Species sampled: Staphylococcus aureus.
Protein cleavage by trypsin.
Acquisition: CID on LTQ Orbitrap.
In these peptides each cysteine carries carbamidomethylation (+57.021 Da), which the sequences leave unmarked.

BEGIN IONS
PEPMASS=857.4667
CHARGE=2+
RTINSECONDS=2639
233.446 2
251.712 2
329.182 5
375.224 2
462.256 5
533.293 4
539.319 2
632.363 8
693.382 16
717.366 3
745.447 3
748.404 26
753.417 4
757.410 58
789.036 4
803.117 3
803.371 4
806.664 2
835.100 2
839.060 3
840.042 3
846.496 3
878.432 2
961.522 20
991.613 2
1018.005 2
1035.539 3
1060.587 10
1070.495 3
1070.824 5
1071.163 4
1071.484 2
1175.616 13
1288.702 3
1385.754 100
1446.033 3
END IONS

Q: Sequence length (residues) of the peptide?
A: The peptide has 16 residues.

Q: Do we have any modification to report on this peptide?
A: Modifications to report: none.

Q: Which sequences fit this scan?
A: TVQPIDVDTIVASVEK, firm, 99%

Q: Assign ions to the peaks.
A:
  375.224 y3
  462.256 y4
  533.293 y5
  632.363 y6
  745.447 y7
  846.496 y8
  961.522 y9
  1060.587 y10
  1175.616 y11
  1288.702 y12
  1385.754 y13
  693.382 y13^2+
  757.410 y14^2+
  329.182 b3
  539.319 b5
  753.417 b7
  748.404 y14-H2O^2+

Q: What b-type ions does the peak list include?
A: b3, b5 and b7.